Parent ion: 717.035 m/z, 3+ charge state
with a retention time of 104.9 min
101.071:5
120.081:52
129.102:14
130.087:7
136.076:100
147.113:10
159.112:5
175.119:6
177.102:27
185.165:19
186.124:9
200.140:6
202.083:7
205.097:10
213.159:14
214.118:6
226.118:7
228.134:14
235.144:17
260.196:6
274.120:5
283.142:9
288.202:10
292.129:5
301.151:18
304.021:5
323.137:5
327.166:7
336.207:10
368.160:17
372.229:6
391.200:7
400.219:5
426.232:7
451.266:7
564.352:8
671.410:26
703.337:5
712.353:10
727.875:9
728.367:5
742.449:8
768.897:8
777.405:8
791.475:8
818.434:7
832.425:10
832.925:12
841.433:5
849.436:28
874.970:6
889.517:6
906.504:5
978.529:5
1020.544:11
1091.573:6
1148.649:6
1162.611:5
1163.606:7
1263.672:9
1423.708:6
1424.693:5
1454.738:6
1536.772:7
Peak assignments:
147.113 y1 +K
671.410 y7
336.207 y7++
742.449 y8 +A
889.517 y9 +F
213.159 b2 +IV
129.102 y1-H2O
130.087 y1-NH3
185.165 a2
327.166 internal-APAS
426.232 internal-PASAV
101.071 Q immonium
120.081 F immonium
136.076 Y immonium
Proposed peptides:
#1 IVSYYQQGSAYFAPASAVVK	90%
Mods: none
Chemical formula: C101H149N23O29
Intensity explained: 40%
Bonds covered: 5 of 19
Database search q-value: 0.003
Order not fixed by the main ion series: I1-V2, S3-Y11, P14-V19

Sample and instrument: The sample was taken from Helicobacter cinaedi CCUG 18818 = ATCC BAA-847. Proteome of Helicobacter cinaedi strain BAA-847 was profiled under standard culture conditions and after 24 h infection of M1-type macrophages derived from donor blood, to find proteins linked to pathogenicity and foam cell formation. Bacterial cells lysed in SDS/urea, reduced with DTT, alkylated with iodoacetamide, trypsin digested, StageTip desalted; nanoLC on 50 cm C18 column, Q Exactive HF-X DDA top-15 HCD; Mascot and X! Tandem search. The sample: strain: ATCC BAA-847. Proteins were subjected to digestion with trypsin.